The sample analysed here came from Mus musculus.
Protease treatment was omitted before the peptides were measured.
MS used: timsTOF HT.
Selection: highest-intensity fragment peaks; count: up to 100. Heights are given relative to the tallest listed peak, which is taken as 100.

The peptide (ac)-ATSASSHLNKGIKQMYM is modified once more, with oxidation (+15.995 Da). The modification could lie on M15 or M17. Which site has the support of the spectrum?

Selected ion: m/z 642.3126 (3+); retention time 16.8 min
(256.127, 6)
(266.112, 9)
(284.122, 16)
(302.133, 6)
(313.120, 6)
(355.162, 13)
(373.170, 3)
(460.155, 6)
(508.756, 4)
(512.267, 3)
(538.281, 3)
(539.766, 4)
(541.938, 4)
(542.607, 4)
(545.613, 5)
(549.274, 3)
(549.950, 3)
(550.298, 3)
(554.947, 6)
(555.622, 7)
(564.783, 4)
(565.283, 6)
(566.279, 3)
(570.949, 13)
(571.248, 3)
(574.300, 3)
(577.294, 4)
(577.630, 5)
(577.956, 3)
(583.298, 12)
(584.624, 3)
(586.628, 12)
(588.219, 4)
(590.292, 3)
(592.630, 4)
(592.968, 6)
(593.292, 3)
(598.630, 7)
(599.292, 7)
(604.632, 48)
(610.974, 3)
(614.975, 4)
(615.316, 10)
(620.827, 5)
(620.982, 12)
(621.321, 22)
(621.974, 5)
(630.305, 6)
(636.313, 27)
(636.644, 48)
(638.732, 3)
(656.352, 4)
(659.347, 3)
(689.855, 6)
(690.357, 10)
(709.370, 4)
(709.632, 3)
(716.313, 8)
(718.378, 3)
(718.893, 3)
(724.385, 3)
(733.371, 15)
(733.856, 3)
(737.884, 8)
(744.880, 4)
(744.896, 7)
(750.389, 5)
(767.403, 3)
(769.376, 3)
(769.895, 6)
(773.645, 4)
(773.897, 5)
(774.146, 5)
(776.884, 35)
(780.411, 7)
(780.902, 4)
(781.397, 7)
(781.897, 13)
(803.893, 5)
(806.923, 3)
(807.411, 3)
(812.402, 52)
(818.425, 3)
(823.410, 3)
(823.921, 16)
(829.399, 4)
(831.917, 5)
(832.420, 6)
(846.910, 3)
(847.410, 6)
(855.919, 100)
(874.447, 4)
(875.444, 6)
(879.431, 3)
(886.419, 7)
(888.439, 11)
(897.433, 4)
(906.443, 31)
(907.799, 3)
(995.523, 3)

Site: M15. Peptide: (ac)-ATSASSHLNKGIKQM(ox)YM. Evidence: y2 at 313.120, b15++ at 806.923 and b16++ at 888.439. Fits M15. Does not fit M17.

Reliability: 98%
Fragment assignments: 313.120 y2 | 460.155 y3 | 588.219 y4 | 716.313 y5 | 829.399 y6 | 886.419 y7 | 564.783 y9++ | 621.321 y10++ | 689.855 y11++ | 733.371 y12++ | 776.884 y13++ | 812.402 y14++ | 541.938 y14+++ | 855.919 y15++ | 570.949 y15+++ | 906.443 y16++ | 604.632 y16+++ | 302.133 b3 | 373.170 b4 | 806.923 b15++ | 888.439 b16++ | 744.880 y13-CH4SO++ | 803.893 y14-NH3++ | 823.921 y15-CH4SO++ | 846.910 y15-H2O++ | 847.410 y15-NH3++ | 874.447 y16-CH4SO++ | 897.433 y16-H2O++ | 284.122 b3-H2O | 355.162 b4-H2O | 539.766 b11-H2O++ | 724.385 b14-H2O++ | 879.431 b16-H2O++ | 620.982 precursor-CH4SO+++ | 636.313 precursor-H2O+++ | 636.644 precursor-NH3+++